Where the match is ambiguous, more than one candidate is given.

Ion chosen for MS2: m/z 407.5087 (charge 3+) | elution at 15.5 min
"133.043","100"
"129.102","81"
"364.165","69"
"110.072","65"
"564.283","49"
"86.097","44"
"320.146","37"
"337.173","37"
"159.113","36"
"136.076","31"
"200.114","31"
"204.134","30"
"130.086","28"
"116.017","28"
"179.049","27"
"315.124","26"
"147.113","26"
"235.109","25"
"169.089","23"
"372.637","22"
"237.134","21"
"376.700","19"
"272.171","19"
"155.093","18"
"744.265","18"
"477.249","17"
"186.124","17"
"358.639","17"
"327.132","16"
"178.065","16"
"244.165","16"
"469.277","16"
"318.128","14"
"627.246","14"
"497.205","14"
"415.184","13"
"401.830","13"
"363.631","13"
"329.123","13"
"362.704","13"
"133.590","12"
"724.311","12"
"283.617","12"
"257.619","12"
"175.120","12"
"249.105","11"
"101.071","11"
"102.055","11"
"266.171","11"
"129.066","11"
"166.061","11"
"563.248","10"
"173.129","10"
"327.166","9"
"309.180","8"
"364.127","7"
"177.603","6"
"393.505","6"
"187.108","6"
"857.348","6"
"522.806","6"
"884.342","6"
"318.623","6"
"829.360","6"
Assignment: (+43.01)-RHC(+57.02)C(+57.02)SIC(+57.02)GK, probability 0.99
Mods: carbamylation on the N-terminus, carbamidomethylation on C3, carbamidomethylation on C4 and carbamidomethylation on C7
Elemental formula: C45H77N19O15S3
Explained intensity: 60%
Protein: Zinc finger protein 646 (ZNF646, O15015)
Location: 1731-1739
Precursor neutral mass: 1219.504 Da
Peak identities: Imm-L/I 86.097 | Imm-H 110.072 | y1-H2O 129.102 | y1-NH3 130.086 | Imm-C(cam) 133.043 | y1 147.113 | b2++ 169.089 | y2-H2O 186.124 | y2-NH3 187.108 | b1 200.114 | y2 204.134 | b3++ 249.105 | a2 309.180 | b2-NH3 320.146 | b4++ 329.123 | b2 337.173 | b5-H2O++ 363.631 | b5-NH3++ 364.127 | y3 364.165 | b5++ 372.637 | precursor-NH3+++ 401.830 | y4 477.249 | b3 497.205 | y5 564.283 | y6 724.311 | b5 744.265 | a6 829.360 | b6 857.348 | y7 884.342

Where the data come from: Species of origin: Homo sapiens. Experimental condition: strain: U2OS; treatment: hydroxyurea; time: 2 h; extract: His10-SUMO-2 conjugate purification (denaturing). Proteins were cut into peptides with trypsin. MS2 fragmentation method: HCD.